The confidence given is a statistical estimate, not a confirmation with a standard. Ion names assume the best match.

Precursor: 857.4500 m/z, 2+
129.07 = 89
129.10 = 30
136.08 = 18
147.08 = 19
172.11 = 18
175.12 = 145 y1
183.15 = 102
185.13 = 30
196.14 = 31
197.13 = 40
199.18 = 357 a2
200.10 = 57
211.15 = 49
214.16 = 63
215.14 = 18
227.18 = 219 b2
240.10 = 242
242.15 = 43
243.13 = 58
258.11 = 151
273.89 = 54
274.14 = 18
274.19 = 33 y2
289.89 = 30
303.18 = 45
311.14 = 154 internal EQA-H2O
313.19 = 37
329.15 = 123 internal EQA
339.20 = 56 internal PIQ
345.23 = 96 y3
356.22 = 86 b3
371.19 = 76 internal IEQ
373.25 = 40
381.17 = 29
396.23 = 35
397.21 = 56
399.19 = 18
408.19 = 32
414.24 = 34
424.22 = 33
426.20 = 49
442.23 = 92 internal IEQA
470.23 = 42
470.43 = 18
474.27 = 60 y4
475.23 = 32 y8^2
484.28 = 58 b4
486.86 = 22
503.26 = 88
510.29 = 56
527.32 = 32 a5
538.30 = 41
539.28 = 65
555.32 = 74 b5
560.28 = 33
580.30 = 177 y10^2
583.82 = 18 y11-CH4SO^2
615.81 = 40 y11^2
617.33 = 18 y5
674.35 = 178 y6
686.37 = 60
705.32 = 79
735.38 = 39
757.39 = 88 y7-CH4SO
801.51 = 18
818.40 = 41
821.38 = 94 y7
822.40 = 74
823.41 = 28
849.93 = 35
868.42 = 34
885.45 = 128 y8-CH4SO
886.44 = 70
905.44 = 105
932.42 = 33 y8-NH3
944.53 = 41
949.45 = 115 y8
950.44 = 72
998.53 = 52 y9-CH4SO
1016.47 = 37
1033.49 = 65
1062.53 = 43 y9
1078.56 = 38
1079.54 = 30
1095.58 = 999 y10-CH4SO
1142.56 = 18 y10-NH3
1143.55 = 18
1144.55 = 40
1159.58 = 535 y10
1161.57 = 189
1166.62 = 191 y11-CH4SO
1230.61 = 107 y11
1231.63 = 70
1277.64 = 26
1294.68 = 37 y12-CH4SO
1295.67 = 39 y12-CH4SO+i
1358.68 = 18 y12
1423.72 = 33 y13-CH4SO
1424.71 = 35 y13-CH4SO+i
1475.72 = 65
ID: LIEQAPIQM(+15.99)GE(+14.02)EAVR - fairly confident, 85%
PTMs: oxidation on M9 and methylation on E11; Molecular formula: C73H124N20O25S; From protein: Telomere-associated protein RIF1 (RIF1, Q5UIP0); Residues: 169-183; Precursor neutral mass: 1712.885 Da; Order taken from the database: none

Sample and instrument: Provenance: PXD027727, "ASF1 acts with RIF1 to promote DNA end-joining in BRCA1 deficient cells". Derived from Homo sapiens. Digest: trypsin. Measured on Q Exactive HF (HCD).